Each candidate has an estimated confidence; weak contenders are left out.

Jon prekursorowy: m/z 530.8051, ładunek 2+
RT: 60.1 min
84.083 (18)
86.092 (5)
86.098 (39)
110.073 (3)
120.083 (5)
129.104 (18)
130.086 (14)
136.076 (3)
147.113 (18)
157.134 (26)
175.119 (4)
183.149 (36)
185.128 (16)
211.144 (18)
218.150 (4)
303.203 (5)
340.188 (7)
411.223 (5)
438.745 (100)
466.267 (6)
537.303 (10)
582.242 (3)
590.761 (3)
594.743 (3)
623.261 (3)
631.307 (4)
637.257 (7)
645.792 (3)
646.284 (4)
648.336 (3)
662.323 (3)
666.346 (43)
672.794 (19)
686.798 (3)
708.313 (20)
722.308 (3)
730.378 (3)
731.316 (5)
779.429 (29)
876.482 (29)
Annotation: {"147.113": "y1 +K", "303.203": "y3 +GV", "466.267": "y4 +Y", "537.303": "y5 +A", "666.346": "y6 +E", "779.429": "y7 +L", "876.482": "y8 +P", "438.745": "y8(2+)", "185.128": "b2 +LA", "130.086": "y1-17", "648.336": "y6-18", "157.134": "a2", "183.149": "int. PL-28", "211.144": "int. PL", "340.188": "int. PLE", "411.223": "int. APLE", "631.307": "int. PLEAYG", "86.098": "Imm-L/I", "136.076": "Imm-Y"}
Call: LAPLEAYGVK
Posterior probability: 0.99
Not ruled out: nothing close
Formula: C50H81N11O14
Monoisotopic mass: 1059.5964 Da
Precursor mass error: -0.8 ppm
Cleavages seen: 7 of 9
Source protein: Iron-sulfur cluster carrier protein (F7D13_00250, A0ABX6EC67)
Position in protein: 183-192
Order not fixed by the main ion series: L1-A2, G8-V9

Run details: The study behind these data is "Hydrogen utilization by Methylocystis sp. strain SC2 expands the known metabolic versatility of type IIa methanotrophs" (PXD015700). Sample source (organism): Methylocystis hydrogenophila. The sample: strain: SC2; material: cells. Protease: trypsin. Which instrument? Q Exactive.